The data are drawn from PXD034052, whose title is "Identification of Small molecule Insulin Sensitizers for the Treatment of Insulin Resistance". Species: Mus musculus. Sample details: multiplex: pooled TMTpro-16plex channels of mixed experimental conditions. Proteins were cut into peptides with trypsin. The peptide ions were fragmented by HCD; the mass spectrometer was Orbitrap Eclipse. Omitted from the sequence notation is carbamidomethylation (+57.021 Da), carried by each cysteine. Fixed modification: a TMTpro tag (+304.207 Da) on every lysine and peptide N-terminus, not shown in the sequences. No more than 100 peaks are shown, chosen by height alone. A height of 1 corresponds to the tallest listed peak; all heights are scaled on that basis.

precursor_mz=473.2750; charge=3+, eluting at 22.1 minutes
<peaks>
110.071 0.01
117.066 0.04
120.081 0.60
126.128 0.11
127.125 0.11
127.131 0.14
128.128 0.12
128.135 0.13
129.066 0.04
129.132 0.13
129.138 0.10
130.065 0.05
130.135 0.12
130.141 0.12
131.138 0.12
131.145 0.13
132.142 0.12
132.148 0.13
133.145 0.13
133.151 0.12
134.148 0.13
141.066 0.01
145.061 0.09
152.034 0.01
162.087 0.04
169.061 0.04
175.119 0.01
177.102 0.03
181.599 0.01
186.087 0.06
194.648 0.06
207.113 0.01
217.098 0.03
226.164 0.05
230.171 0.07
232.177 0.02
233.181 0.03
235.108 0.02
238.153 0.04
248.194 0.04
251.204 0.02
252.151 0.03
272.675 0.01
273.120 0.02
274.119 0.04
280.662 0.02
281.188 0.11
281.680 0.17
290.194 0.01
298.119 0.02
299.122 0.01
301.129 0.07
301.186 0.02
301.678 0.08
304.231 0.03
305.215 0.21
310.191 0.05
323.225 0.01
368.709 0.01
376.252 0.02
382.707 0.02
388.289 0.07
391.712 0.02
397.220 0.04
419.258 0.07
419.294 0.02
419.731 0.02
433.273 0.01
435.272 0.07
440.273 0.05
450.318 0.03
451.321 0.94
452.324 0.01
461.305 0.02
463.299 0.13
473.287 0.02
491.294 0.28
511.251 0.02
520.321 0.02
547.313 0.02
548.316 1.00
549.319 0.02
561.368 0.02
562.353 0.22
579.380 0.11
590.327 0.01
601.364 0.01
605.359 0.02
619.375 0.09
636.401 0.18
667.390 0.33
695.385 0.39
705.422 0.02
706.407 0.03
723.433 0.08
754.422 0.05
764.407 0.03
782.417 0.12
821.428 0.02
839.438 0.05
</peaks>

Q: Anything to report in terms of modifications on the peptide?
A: None to report.

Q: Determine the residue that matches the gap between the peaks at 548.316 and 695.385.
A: Gap of 147.069 observed, consistent with residue mass 147.068 for phenylalanine (F).

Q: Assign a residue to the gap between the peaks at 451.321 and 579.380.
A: The residue mass of glutamine (Q) is 128.059, which matches the gap of 128.059.

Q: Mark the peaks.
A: 117.066 -> int. SG-CO, 120.081 -> F immonium, 126.128 -> reporter ion, 127.125 -> reporter ion, 127.131 -> reporter ion, 128.128 -> reporter ion, 128.135 -> reporter ion, 129.132 -> reporter ion, 129.138 -> reporter ion, 130.135 -> reporter ion, 130.141 -> reporter ion, 131.138 -> reporter ion, 131.145 -> reporter ion, 132.142 -> reporter ion, 132.148 -> reporter ion, 133.145 -> reporter ion, 133.151 -> reporter ion, 134.148 -> reporter ion, 145.061 -> int. SG, 186.087 -> int. GQ, 207.113 -> int. FS-CO, 217.098 -> int. FS-H2O, 226.164 -> y1++, 235.108 -> int. FS, 273.120 -> int. SGQ, 281.680 -> y2-NH3++, 290.194 -> y2++, 305.215 -> tag ion, 310.191 -> y3-NH3++, 451.321 -> y1+, 452.324 -> y1+ M+1, 463.299 -> a1+, 491.294 -> b1+, 520.321 -> a2+, 548.316 -> b2+, 549.319 -> b2+ M+1, 561.368 -> y2-H2O+, 562.353 -> y2-NH3+, 579.380 -> y2+, 619.375 -> y3-NH3+, 636.401 -> y3+, 667.390 -> a3+, 695.385 -> b3+, 705.422 -> y4-H2O+, 706.407 -> y4-NH3+, 723.433 -> y4+, 754.422 -> a4+, 764.407 -> b4-H2O+, 782.417 -> b4+, 821.428 -> b5-H2O+, 839.438 -> b5+

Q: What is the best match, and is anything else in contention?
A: WGFSGQK
ID confidence: 0.95